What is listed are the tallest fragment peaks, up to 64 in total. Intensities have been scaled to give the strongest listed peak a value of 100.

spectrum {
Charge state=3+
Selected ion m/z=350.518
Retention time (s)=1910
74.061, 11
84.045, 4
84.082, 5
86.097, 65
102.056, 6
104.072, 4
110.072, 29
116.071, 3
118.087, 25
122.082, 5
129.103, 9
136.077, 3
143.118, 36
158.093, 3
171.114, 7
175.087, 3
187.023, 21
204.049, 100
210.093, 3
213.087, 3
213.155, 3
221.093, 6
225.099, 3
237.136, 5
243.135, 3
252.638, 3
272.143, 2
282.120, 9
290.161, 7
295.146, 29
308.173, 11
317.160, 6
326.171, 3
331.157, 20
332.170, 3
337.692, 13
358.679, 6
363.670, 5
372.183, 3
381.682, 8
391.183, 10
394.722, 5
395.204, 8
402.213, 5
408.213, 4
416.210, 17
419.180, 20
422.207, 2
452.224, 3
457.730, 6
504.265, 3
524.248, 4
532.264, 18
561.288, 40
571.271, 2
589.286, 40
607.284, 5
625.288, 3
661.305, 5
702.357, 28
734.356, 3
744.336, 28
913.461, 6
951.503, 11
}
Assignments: 86.10 (immonium L/I); 561.29 (a6+); 589.29 (b6+); 143.12 (a2+); 295.15 (b6++); 110.07 (immonium H); 118.09 (y1+); 419.18 (int HSGH); 416.21 (b8++); 308.17 (b3+); 74.06 (immonium T); 282.12 (int HSG); 395.20 (b4+); 171.11 (b2+); 290.16 (b3-H2O+); 102.06 (immonium E); 457.73 (b9-H2O++); 237.14 (int VH); 84.05 (immonium E-H2O); 452.22 (b5+); 225.10 (int HS); 243.14 (int LE); 571.27 (b6-H2O+)
Sequences that fit:
1. AVHSGHLETV (confidence 0.99)
Formula: C45H72N14O15; Explained intensity: 50%; Cleavages seen: 7 of 9; Species: Homo sapiens; Precursor neutral mass: 1048.532 Da; Order taken from the database: A1-V2, L7-E8

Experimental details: Derived from Homo sapiens. Experimental condition: extract: MHC class I immunoprecipitated peptides. Digestion: none; peptides measured without protease treatment. Note that the instrument was orbitrap.